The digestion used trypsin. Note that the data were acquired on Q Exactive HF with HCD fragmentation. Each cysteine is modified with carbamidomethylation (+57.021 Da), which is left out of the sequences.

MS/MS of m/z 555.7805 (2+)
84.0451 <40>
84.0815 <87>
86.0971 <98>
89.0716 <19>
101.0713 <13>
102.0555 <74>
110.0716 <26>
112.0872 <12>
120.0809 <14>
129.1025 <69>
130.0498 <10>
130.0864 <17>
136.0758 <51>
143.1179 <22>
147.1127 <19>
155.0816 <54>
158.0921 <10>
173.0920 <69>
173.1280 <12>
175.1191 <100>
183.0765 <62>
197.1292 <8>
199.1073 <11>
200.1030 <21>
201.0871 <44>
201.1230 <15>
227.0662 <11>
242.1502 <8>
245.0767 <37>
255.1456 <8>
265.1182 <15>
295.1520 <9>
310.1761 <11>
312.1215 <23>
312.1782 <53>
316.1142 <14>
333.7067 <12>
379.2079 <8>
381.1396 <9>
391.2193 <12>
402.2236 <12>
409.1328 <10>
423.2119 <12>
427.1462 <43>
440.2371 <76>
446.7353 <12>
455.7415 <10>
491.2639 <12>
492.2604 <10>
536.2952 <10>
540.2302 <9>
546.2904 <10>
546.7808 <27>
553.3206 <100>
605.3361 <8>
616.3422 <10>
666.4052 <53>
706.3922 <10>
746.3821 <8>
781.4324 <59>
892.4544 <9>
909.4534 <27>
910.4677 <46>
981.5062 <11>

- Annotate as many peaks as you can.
  m/z 175.12: y1 +R
m/z 312.18: y2 +H
m/z 440.24: y3 +Q
m/z 553.32: y4 +L
m/z 666.41: y5 +L
m/z 333.71: y5^2
m/z 781.43: y6 +D
m/z 391.22: y6^2
m/z 910.47: y7 +E
m/z 455.74: y7^2
m/z 981.51: y8 +A
m/z 491.26: y8^2
m/z 201.09: b2 +EA
m/z 158.09: y1-NH3
m/z 295.15: y2-NH3
m/z 423.21: y3-NH3
m/z 536.30: y4-NH3
m/z 446.74: y7-H2O^2
m/z 183.08: b2-H2O
m/z 312.12: b3-H2O
m/z 427.15: b4-H2O
m/z 540.23: b5-H2O
m/z 102.06: a1
m/z 173.09: a2
m/z 546.78: precursor-H2O^2
m/z 227.07: ED-H2O internal
m/z 242.15: LQ internal
m/z 245.08: ED internal
m/z 316.11: AED internal
m/z 379.21: LQH internal
m/z 84.05: Imm-E-H2O
m/z 86.10: Imm-L/I
m/z 101.07: Imm-Q
m/z 110.07: Imm-H
m/z 112.09: Imm-R-NH3

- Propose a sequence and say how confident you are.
  EAEDLLQHR [0.99]

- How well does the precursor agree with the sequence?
  m/z (calc) = 555.7805; error = -0.1 ppm.

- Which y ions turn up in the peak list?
  y1, y2, y3, y4, y5, y6, y7 and y8.

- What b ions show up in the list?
  b2.